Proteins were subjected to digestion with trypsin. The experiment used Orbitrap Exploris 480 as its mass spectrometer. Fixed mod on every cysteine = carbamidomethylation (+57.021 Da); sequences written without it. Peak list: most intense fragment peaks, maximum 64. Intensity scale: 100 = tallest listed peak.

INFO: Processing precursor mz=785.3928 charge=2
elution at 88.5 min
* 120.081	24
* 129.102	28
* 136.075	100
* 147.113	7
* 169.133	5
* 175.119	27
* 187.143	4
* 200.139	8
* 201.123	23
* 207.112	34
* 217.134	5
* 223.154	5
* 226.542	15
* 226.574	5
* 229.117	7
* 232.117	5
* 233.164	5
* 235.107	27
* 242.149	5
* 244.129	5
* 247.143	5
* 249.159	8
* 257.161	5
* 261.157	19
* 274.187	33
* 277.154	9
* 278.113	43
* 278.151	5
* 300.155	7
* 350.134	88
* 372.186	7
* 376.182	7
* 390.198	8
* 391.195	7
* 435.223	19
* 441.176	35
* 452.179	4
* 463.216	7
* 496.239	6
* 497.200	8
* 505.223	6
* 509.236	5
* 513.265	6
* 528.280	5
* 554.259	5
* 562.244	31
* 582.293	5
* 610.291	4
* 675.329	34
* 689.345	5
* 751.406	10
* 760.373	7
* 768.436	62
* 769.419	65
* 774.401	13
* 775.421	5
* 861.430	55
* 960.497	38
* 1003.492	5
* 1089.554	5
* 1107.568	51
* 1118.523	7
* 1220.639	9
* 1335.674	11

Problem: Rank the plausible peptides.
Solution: YADIFVSVLGDENK
Assignment confidence: firm

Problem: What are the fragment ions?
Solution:
147.113 y(1)
261.157 y(2)
390.198 y(3)
505.223 y(4)
562.244 y(5)
675.329 y(6)
774.401 y(7)
861.430 y(8)
960.497 y(9)
1107.568 y(10)
1220.639 y(11)
1335.674 y(12)
235.107 b(2)
350.134 b(3)
463.216 b(4)
610.291 b(5)
129.102 y(1)-H2O
244.129 y(2)-NH3
372.186 y(3)-H2O
1089.554 y(10)-H2O
207.112 a(2)
435.223 a(4)
582.293 a(5)
201.123 DI-CO internal
229.117 DI internal
247.143 FV internal
300.155 ADI internal
120.081 immonium F
136.075 immonium Y